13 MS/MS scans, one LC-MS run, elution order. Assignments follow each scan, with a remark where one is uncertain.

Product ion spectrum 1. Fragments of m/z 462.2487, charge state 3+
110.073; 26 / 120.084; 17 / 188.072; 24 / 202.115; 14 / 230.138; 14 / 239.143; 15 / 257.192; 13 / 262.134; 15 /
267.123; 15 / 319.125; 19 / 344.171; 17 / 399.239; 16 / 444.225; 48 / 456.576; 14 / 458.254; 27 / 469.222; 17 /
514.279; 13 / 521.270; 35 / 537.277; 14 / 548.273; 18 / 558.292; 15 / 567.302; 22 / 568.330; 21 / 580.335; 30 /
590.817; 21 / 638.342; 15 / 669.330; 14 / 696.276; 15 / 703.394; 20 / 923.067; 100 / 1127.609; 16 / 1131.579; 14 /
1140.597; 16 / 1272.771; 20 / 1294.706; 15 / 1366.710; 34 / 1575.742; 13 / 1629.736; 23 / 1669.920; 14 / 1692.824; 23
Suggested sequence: KQKTSDELLHW
Match probability: 60%
Peak assignments:
110.073 → H immonium
239.143 → b2-18
456.576 → precursor-17^3+
568.330 → y4
590.817 → b10^2+

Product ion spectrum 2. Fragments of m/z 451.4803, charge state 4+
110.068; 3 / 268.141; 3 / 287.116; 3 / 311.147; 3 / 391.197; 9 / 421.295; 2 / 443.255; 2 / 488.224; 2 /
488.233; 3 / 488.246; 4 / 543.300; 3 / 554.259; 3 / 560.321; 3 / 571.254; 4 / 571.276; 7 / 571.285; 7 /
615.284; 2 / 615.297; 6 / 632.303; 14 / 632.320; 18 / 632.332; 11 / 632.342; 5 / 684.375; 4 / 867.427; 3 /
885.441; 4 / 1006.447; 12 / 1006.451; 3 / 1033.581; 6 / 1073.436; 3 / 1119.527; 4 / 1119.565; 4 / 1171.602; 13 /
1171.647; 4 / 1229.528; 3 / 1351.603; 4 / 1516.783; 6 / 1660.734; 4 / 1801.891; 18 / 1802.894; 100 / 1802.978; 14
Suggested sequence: RVFNDCRDIIQRMH
Match probability: 90%
PTMs: none; Residues whose order the peaks leave open: R1-D5, C6-D8, Q11-R12, M13-H14
Peak assignments:
287.116 → y2
391.197 → y9^3+
488.224 → CRDI internal
554.259 → y4-17
571.276 → y4
615.284 → b5-17
632.320 → b5
684.375 → y5
1006.451 → b8
1119.527 → b9
1171.602 → y9
1516.783 → b12
1802.894 → precursor

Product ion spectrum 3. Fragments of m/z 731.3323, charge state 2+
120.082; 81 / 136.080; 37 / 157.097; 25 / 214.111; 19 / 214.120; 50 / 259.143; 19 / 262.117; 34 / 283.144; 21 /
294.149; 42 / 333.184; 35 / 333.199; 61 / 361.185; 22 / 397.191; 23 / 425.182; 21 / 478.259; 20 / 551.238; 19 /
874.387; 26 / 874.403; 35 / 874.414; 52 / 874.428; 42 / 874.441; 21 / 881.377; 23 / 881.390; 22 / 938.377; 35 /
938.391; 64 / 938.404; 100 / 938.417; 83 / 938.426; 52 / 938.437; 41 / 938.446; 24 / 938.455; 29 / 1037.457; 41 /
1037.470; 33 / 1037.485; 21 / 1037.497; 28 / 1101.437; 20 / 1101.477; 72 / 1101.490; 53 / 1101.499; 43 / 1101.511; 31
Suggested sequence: VGGFYGGCNEALM(+15.99)K
Match probability: 99%
PTMs: oxidation on M13; From protein: Dipeptidyl peptidase 1 (CTSC, P53634); Protein positions: 348-361; Residues whose order the peaks leave open: V1-G2, G7-E10, A11-L12, M13-K14
Peak assignments:
120.082 → F immonium
157.097 → b2
214.120 → b3
262.117 → GGF internal
294.149 → y2
361.185 → b4
425.182 → GGFY internal
478.259 → y4
551.238 → y10^2+
874.403 → y9-64
881.390 → y8
938.404 → y9
1037.470 → y10-64
1101.477 → y10

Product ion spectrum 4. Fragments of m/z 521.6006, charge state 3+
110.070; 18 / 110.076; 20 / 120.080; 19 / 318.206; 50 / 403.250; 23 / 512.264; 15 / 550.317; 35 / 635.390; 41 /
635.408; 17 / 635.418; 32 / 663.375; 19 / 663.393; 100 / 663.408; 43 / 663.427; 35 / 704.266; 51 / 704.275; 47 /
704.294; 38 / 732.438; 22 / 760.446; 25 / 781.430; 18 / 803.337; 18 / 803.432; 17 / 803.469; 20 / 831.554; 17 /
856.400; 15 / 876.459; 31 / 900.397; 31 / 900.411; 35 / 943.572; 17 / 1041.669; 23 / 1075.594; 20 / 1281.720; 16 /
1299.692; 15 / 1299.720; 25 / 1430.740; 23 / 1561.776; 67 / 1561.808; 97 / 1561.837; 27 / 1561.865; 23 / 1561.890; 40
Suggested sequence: FVRFIPVTDHSMN
Match probability: 99%
PTMs: none; From protein: Discoidin domain-containing receptor 2 (DDR2, Q16832); Protein positions: 163-175; Residues whose order the peaks leave open: F1-R3, T8-D9, H10-S11
Peak assignments:
110.070 → H immonium
120.080 → F immonium
403.250 → b3
550.317 → b4
635.408 → a5
663.393 → b5
704.266 → y6
760.446 → b6
803.337 → y7
900.397 → y8
943.572 → b8-17
1075.594 → b9
1281.720 → b11-18
1299.692 → b11
1430.740 → b12

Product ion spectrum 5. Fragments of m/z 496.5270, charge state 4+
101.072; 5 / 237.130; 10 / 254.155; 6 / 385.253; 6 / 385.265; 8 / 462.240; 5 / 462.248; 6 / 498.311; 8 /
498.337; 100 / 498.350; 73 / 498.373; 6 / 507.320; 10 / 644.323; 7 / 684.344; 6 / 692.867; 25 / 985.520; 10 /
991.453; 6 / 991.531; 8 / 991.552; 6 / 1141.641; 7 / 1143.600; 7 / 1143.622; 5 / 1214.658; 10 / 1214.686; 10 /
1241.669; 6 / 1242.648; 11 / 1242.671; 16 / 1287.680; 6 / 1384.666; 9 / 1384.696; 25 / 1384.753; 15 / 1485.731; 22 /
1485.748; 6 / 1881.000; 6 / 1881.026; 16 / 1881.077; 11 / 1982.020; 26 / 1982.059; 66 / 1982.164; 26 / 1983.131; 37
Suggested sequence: TPAELRRFDGVQDPRIL
Match probability: 60%
Peak assignments:
101.072 → Q immonium
498.337 → y4
1141.641 → y10-18
1143.600 → b10
1214.658 → a11
1242.648 → b11
1485.748 → b13

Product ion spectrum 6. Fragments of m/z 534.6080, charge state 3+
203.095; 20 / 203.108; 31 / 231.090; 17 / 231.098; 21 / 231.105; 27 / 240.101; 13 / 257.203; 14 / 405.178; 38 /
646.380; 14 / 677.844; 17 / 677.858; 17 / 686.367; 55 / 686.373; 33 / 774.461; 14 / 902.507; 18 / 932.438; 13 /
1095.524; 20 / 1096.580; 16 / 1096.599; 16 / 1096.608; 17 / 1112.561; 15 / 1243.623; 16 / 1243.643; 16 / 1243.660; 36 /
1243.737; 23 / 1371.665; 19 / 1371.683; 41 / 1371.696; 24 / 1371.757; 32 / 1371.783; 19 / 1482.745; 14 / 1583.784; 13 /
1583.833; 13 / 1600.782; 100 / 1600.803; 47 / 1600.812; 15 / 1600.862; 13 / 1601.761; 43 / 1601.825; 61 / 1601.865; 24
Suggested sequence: TEQFASMRDLYIK
Match probability: 90%
PTMs: none; Residues whose order the peaks leave open: T1-E2, A5-K13
Peak assignments:
203.108 → a2
231.098 → b2
677.844 → y11-17^2+
686.367 → y11^2+
1096.580 → y9
1243.643 → y10
1371.696 → y11
1482.745 → y12-18

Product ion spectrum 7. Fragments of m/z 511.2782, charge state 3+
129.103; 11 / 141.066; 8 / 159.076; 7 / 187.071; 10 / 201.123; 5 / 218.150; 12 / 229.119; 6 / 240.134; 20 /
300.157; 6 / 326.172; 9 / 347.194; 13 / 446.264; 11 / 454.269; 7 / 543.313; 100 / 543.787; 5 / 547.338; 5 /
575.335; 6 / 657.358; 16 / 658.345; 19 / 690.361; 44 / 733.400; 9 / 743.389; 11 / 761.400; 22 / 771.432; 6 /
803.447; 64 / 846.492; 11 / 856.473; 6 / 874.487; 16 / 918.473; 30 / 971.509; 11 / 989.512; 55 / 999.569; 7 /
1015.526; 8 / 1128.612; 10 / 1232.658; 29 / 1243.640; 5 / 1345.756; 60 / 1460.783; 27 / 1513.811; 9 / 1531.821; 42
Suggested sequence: ADLFRGTLDPVEKA
Match probability: 99%
PTMs: none; From protein: Heat shock cognate 71 kDa protein (HSPA8, P11142); Protein positions: 307-320; Residues whose order the peaks leave open: F4-T7, K13-A14
Peak assignments:
159.076 → a2
187.071 → b2
201.123 → y2-17
218.150 → y2
229.119 → DL internal
300.157 → b3
326.172 → LDP internal
347.194 → y3
446.264 → y4
454.269 → PVEK internal
543.313 → y5
543.787 → b10^2+
658.345 → y6
733.400 → a7
743.389 → b7-18
761.400 → b7
771.432 → y7
846.492 → a8
856.473 → b8-18
874.487 → b8
971.509 → b9-18
989.512 → b9
1232.658 → y11
1345.756 → y12
1460.783 → y13
1531.821 → precursor

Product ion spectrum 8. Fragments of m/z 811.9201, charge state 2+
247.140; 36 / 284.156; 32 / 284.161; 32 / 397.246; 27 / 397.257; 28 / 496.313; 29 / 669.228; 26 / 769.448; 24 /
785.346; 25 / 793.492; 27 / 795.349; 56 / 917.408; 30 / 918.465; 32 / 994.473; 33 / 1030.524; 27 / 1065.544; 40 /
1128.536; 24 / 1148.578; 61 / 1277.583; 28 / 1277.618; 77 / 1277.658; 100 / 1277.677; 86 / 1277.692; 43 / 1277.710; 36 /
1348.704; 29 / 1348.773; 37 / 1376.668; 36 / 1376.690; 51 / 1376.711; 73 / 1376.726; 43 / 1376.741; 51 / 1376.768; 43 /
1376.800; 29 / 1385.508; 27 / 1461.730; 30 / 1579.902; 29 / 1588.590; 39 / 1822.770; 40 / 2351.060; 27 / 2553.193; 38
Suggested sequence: SPVLVIHGTEDEVID
Match probability: 90%
PTMs: none; From protein: Alpha/beta hydrolase domain-containing protein 17C (ABHD17C, Q6PCB6); Protein positions: 266-280; Residues whose order the peaks leave open: S1-V3, I6-D11, I14-D15
Peak assignments:
284.161 → b3
397.246 → b4
496.313 → b5
1148.578 → b11
1277.618 → b12
1348.704 → a13
1376.711 → b13

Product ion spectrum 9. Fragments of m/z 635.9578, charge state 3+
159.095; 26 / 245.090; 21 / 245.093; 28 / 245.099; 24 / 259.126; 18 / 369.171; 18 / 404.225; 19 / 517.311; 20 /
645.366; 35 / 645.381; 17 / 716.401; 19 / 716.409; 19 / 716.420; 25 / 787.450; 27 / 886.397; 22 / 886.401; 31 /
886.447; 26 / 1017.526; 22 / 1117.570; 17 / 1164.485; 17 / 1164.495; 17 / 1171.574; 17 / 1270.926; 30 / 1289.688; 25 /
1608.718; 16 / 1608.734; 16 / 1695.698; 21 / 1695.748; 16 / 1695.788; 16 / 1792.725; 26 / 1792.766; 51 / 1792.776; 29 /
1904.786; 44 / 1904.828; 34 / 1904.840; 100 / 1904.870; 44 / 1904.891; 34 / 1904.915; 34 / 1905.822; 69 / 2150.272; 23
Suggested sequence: LPSTEDVYDCRVEHWG
Match probability: 90%
PTMs: none; From protein: HLA class II histocompatibility antigen, DR alpha chain (HLA-DRA, P01903); Protein positions: 179-194; Residues whose order the peaks leave open: S3-V7, Y8-D9, C10-G16
Peak assignments:
886.397 → y7
1164.485 → y9
1695.698 → y14
1792.766 → y15
1905.822 → precursor
Likely co-fragmented peptide: DLRSWTAADTAAQITQR/3 at m/z 635.33, with y3 404.225, y4 517.311, y5 645.366, y6 716.401, y7 787.450

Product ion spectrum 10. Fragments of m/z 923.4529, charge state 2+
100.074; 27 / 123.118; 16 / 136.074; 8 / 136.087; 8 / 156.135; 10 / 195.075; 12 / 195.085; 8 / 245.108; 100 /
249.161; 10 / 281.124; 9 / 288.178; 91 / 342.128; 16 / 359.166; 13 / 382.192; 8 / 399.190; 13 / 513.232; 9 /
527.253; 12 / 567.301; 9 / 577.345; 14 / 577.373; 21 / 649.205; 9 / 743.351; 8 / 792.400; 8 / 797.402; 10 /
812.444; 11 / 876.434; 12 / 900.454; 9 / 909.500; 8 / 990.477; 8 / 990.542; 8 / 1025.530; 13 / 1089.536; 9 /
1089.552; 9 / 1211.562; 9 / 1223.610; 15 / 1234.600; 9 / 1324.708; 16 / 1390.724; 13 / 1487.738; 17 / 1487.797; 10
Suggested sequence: NPSVDVKGIGDELYNPE
Match probability: 90%
PTMs: none; From protein: Polyamine-transporting ATPase 13A3 (ATP13A3, Q9H7F0); Protein positions: 336-352; Residues whose order the peaks leave open: N1-D5, K7-G8, I9-E12, P16-E17
Peak assignments:
136.074 → Y immonium
195.075 → b2-17
245.108 → y2
281.124 → b3-18
342.128 → y3-17
359.166 → y3
399.190 → PSVD internal
513.232 → b5
792.400 → b15-18^2+
797.402 → b8
1211.562 → b12
1234.600 → y11
1324.708 → b13
1487.738 → b14

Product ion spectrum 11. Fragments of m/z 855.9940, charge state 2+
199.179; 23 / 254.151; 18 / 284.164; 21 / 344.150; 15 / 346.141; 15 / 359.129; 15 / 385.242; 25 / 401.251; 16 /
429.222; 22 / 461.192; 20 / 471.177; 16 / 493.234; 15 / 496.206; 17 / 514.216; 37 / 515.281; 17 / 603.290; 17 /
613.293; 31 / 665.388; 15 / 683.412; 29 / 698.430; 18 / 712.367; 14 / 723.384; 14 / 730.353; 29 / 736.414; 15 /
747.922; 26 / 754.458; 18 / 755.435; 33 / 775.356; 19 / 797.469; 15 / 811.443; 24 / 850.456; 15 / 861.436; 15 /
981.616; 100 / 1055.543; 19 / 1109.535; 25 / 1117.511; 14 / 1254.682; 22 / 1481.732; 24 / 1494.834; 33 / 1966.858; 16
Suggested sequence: LIGTLNAAKVPADTEVV
Match probability: 90%
PTMs: none; From protein: Triosephosphate isomerase (TPI1, P60174); Protein positions: 25-41; Residues whose order the peaks leave open: L1-T4, L5-A7, K9-V10, P11-E15
Peak assignments:
199.179 → a2
385.242 → b4
514.216 → PADTE internal
613.293 → PADTEV internal
665.388 → b7-18
683.412 → b7
712.367 → y7-18
730.353 → y7
747.922 → b15^2+
754.458 → b8
797.469 → b16^2+
811.443 → y8-18
981.616 → b10
1494.834 → b15

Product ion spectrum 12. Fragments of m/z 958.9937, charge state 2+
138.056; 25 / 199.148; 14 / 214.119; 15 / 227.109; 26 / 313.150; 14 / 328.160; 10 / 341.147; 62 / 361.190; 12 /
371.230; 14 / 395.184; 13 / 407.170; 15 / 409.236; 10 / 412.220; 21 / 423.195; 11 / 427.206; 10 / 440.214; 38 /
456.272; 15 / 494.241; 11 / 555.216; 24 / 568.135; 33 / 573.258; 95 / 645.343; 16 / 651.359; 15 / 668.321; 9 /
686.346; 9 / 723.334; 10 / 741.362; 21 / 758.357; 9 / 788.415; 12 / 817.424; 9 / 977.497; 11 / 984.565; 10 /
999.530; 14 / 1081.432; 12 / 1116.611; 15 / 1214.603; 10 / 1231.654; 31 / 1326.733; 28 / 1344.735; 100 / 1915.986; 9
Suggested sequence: MKTILSNQTVDIPENVD
Match probability: 90%
PTMs: none; From protein: Large ribosomal subunit protein uL6 (RPL9, P32969); Protein positions: 1-17; Residues whose order the peaks leave open: M1-T3, I4-V10, P13-D17
Peak assignments:
214.119 → NV internal
227.109 → PE internal
341.147 → PEN internal
361.190 → b3
440.214 → PENV internal
456.272 → b4-18
573.258 → y5
668.321 → y6-18
686.346 → y6
999.530 → b9-18
1116.611 → b10
1214.603 → b11-17
1231.654 → b11
1326.733 → b12-18
1344.735 → b12

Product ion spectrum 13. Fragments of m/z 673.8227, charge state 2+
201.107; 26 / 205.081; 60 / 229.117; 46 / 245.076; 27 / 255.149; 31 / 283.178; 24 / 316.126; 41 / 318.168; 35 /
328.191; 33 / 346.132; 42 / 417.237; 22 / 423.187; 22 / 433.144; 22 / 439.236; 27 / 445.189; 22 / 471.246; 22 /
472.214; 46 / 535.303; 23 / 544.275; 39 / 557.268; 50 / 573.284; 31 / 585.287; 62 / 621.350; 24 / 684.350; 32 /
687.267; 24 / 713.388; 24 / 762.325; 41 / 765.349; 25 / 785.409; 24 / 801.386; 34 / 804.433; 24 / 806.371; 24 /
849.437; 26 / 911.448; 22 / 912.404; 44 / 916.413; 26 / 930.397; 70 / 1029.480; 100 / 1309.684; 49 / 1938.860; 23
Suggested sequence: LDEAGVTDEVLDA
Match probability: 99%
PTMs: none; From protein: Protein-tyrosine sulfotransferase 2 (TPST2, O60704); Protein positions: 123-135; Residues whose order the peaks leave open: L1-D2, E3-V6, T7-D8, D12-A13
Peak assignments:
205.081 → y2
229.117 → b2
318.168 → y3
328.191 → VLD internal
417.237 → y4
445.189 → VTDE internal
585.287 → b6
762.325 → y7
801.386 → b8
912.404 → b9-18
930.397 → b9
1029.480 → b10

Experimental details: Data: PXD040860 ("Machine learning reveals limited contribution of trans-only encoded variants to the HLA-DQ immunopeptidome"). The sample originates from Homo sapiens. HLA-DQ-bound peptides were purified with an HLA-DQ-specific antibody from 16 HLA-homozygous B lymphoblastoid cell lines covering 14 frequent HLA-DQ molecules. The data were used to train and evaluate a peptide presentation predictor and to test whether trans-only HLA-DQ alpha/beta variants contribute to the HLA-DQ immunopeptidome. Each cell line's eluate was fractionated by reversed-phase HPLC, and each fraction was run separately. Experimental condition: run type: fraction series; strain: IHW09063; material: HLA-homozygous B lymphoblastoid cells; medium: RPMI with 15% fetal bovine serum and sodium pyruvate; extract: HLA-DQ-bound peptides (SPVL3 antibody affinity eluate); fraction: RP-HPLC fraction 21. The workflow contained no protease digestion step. Instrument: TripleTOF 5600.